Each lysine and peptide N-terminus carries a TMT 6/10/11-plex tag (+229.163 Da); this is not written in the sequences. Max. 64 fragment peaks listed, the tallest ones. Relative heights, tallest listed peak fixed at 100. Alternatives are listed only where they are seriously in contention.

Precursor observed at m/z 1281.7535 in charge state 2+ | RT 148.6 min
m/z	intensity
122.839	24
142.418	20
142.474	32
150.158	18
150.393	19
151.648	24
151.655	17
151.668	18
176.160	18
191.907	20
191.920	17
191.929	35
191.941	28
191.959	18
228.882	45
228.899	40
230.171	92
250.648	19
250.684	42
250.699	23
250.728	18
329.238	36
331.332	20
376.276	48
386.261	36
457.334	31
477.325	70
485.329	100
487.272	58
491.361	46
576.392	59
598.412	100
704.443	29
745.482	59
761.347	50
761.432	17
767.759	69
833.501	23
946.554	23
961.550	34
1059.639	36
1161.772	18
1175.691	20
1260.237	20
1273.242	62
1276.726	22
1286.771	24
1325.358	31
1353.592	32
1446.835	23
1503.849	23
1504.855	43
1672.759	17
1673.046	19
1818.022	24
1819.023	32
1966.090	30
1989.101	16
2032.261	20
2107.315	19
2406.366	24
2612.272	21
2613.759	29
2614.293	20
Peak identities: 376.276 [y(1) +K]; 477.325 [y(2) +T]; 576.392 [y(3) +V]; 704.443 [y(4) +Q]; 833.501 [y(5) +E]; 961.550 [y(6) +Q]; 1175.691 [y(8) +TI]; 1276.726 [y(9) +T]; 1446.835 [y(11) +GL]; 1503.849 [y(12) +G]; 1818.022 [y(16)]; 329.238 [b(1) +V]; 386.261 [b(2) +G]; 485.329 [b(3) +V]; 598.412 [b(4) +I]; 745.482 [b(5) +F]; 946.554 [b(8) +GSG]; 1059.639 [b(9) +I]; 1286.771 [b(12) +GGL]; 457.334 [a(3)]; 1273.242 [precursor-NH3++]; 230.171 [tag ion]; 1819.023 [y(16) 13C]
Peptide: VGVIFGSGIGGLTTIQEQVTK
Posterior probability: 99%
Modifications: only the fixed ones
Precursor error: +3.5 ppm
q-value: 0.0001

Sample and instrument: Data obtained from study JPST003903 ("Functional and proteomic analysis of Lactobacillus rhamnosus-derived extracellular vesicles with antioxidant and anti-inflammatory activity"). The specimen is from Lacticaseibacillus rhamnosus. Conditions of this sample: strain: BS-Pro-8 (KCTC 15876BP); material: bacterial vesicles (extracellular vesicles and cell-derived vesicles, pooled); method: TMT 6-plex, nano-LC C18, Orbitrap Exploris 480; tmt channels: extracellular vesicles and cell-derived vesicles. Proteins were proteolysed with trypsin. Fragmented using HCD.